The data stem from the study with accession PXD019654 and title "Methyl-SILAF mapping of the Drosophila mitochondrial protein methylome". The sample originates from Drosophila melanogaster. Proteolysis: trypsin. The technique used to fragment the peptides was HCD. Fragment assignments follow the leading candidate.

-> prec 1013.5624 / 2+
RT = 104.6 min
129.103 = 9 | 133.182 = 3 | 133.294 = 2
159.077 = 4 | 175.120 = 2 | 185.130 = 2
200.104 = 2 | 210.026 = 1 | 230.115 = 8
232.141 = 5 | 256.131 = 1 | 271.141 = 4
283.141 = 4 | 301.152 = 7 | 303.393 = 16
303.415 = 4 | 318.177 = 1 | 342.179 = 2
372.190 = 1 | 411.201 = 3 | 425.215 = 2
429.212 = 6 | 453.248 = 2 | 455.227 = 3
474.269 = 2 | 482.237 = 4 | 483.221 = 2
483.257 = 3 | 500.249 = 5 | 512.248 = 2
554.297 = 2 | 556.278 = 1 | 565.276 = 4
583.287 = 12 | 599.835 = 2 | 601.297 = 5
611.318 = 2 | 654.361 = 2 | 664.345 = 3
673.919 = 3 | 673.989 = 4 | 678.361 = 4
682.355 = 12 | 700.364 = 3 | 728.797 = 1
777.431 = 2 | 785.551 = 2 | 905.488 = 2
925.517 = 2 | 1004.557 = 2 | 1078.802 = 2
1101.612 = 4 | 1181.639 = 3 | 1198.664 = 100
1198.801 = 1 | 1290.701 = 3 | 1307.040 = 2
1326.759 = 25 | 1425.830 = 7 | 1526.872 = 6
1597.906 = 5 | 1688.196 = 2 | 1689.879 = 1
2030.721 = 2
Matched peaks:
y1: 175.120
y2: 232.141
y4: 474.269
y6: 678.361
y7: 777.431
y8: 905.488
y9: 1004.557
y10: 1101.612
y11: 1198.664
y11^2: 599.835
y12: 1326.759
y13: 1425.830
y14: 1526.872
y15: 1597.906
b2: 159.077
b3: 230.115
b4: 301.152
b5: 429.212
b6: 500.249
b7: 601.297
b8: 700.364
b10: 925.517
y11-17: 1181.639
b4-18: 283.141
b5-18: 411.201
b6-18: 482.237
b6-17: 483.221
b7-18: 583.287
b8-18: 682.355
int AQ: 200.104
int AAQ: 271.141
int AAAQ: 342.179
int AQAT: 372.190
Leading candidate: SAAAQATVKPPVQVFGLEGR
Posterior probability: 99%
Molecular formula: C90H148N26O27; Error: +4.7 ppm; Explained intensity: 75%; Bonds covered: 16 of 19; Source protein: ATP synthase subunit O, mitochondrial (ATPsynO, Q24439); Taxon: Drosophila melanogaster; Measured neutral mass: 2025.110 Da; Order not shown by the fragments: S1-A2, F15-G16, L17-E18